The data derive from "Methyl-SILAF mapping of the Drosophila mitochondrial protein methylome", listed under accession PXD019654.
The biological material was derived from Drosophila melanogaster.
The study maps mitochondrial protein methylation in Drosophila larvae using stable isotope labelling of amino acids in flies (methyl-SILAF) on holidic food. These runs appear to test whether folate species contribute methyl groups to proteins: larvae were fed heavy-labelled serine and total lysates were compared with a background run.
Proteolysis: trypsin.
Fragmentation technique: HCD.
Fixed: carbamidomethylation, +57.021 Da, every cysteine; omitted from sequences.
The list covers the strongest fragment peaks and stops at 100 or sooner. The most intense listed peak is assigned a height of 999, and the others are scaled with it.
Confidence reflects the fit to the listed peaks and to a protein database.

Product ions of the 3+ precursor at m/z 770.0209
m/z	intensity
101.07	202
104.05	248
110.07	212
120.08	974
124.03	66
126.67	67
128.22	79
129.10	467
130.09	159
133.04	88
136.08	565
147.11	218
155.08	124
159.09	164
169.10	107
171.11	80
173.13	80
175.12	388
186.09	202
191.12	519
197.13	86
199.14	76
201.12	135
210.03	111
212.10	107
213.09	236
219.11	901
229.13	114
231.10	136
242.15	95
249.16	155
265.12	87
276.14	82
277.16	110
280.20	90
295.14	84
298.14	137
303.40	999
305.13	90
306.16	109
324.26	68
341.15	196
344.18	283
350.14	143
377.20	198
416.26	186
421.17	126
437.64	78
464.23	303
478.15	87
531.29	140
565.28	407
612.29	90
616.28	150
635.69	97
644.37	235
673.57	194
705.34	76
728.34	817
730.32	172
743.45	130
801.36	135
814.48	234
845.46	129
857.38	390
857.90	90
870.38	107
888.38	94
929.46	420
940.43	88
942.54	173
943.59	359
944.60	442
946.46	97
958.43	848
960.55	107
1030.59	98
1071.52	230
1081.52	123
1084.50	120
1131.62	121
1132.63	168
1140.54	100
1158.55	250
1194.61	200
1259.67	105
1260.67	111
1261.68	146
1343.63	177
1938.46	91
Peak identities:
175.12 → y1 +R
306.16 → y2 +M
377.20 → y3 +A
464.23 → y4 +S
565.28 → y5 +T
728.34 → y6 +Y
857.38 → y7 +E
958.43 → y8 +T
1071.52 → y9 +I
1158.55 → y10 +S
1343.63 → y12 +NA
219.11 → b2 +AF
940.43 → y8-H2O
1140.54 → y10-H2O
801.36 → y14-NH3^2
191.12 → a2
155.08 → internal-PG
173.13 → internal-SI-CO
186.09 → internal-NA
201.12 → internal-SI
212.10 → internal-PGG
213.09 → internal-TE-H2O
231.10 → internal-TE
265.12 → internal-YT
276.14 → internal-FQ
341.15 → internal-PGGE
344.18 → internal-ITE
616.28 → internal-PGGEFQ
101.07 → imm Q
104.05 → imm M
120.08 → imm F
136.08 → imm Y
Candidates:
- AFMPGGEFQNASITEYTSAMR, probability 0.99
Modified residues: none
Formula: C100H150N26O33S2
Precursor error: +4.7 ppm
Bonds covered: 12 of 20
Order not fixed by the main ion series: A1-F2, M3-Q9, N10-A11